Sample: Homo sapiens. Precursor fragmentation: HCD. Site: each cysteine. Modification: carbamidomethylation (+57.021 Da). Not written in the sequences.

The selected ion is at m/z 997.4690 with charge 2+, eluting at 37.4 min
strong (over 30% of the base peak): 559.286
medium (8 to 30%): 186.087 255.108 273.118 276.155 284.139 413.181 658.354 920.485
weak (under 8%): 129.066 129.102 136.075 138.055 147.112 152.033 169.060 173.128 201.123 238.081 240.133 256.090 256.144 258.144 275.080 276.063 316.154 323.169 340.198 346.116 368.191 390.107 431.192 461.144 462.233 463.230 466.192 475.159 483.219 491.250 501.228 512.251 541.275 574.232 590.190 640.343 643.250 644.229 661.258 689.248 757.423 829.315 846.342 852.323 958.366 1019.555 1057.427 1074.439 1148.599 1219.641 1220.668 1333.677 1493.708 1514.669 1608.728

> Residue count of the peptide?
A total of 17 residues.

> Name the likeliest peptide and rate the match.
GQSLDCNAEVYVVPWEK (0.99)

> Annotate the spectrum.
147.112: y1 | 276.155: y2 | 462.233: y3 | 559.286: y4 | 658.354: y5 | 757.423: y6 | 920.485: y7 | 1019.555: y8 | 1148.599: y9 | 1219.641: y10 | 1333.677: y11 | 1493.708: y12 | 1608.728: y13 | 186.087: b2 | 273.118: b3 | 501.228: b5 | 661.258: b6 | 846.342: b8 | 1074.439: b10 | 129.102: y1-H2O | 258.144: y2-H2O | 541.275: y4-H2O | 640.343: y5-H2O | 169.060: b2-NH3 | 255.108: b3-H2O | 256.090: b3-NH3 | 368.191: b4-H2O | 483.219: b5-H2O | 643.250: b6-H2O | 644.229: b6-NH3 | 829.315: b8-NH3 | 1057.427: b10-NH3 | 173.128: int(SL-CO) | 201.123: int(SL) | 256.144: int(PW-CO) | 275.080: int(CN) | 276.063: int(DC) | 284.139: int(PW) | 346.116: int(CNA) | 390.107: int(DCN) | 413.181: int(PWE) | 461.144: int(DCNA) | 475.159: int(CNAE) | 491.250: int(EVYV) | 512.251: int(VPWE) | 136.075: Y immonium

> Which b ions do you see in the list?
b2, b3, b5, b6, b8 and b10.

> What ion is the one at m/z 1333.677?
Peak at m/z 1333.677, assigned y11: the last 11 residues (NAEVYVVPWEK), charge 1+.

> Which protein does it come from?
Kininogen-1 (KNG1, P01042), residues 346 to 362.